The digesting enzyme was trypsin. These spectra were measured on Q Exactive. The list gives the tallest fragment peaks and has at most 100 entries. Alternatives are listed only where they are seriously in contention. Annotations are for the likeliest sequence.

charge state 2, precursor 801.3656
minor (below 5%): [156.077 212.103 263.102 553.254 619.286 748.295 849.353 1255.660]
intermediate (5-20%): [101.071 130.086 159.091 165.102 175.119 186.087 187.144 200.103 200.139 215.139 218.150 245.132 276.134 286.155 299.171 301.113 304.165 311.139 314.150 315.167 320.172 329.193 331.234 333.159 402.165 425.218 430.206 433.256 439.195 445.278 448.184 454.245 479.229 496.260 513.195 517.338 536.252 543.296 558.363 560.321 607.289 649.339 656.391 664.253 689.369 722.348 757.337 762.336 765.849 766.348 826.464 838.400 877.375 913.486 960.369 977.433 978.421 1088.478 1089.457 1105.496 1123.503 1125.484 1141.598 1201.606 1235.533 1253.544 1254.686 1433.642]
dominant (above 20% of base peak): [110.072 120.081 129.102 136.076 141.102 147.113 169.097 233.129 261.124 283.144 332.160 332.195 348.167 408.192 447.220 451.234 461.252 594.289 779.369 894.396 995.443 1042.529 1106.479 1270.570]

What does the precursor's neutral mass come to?
It comes to 1600.717 Da, via (m/z − 1.00728) × 2.

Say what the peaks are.
ion	m/z
y1 +K	147.113
y2 +A	218.150
y3 +N	332.195
y4 +D	447.220
y5 +F	594.289
y6 +Q	722.348
y7 +G	779.369
y8 +N[+0.9840]	894.396
y9 +T	995.443
y10 +Q	1123.503
y11 +F	1270.570
y12 +Y	1433.642
y13 2+ +P	765.849
b2 +AP	169.097
b3 +Y	332.160
b4 +F	479.229
b5 +Q	607.289
y1-H2O	129.102
y1-NH3	130.086
y2-H2O	200.139
y3-NH3	315.167
y7-NH3	762.336
y8-NH3	877.375
y9-H2O	977.433
y9-NH3	978.421
y10-H2O	1105.496
y10-NH3	1106.479
y10-H2O 2+	553.254
y11-NH3	1253.544
y13-NH3 2+	757.337
b3-H2O	314.150
a2	141.102
a3	304.165
a4	451.234
internal-GQ	186.087
internal-PY-CO	233.129
internal-PY	261.124
internal-FD	263.102
internal-FQ	276.134
internal-YF-CO	283.144
internal-N[+0.9840]GQ	301.113
internal-YF	311.139
internal-GQF	333.159
internal-QTN[+0.9840]G	402.165
internal-PYF	408.192
internal-YFQ	439.195
internal-N[+0.9840]GQF	448.184
internal-PYFQ	536.252
Imm-Q	101.071
Imm-F	120.081
Imm-Y	136.076
y13 2+ M+1	766.348

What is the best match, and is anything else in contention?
{"APYFQTN[+0.9840]GQFDNAK": "very high"}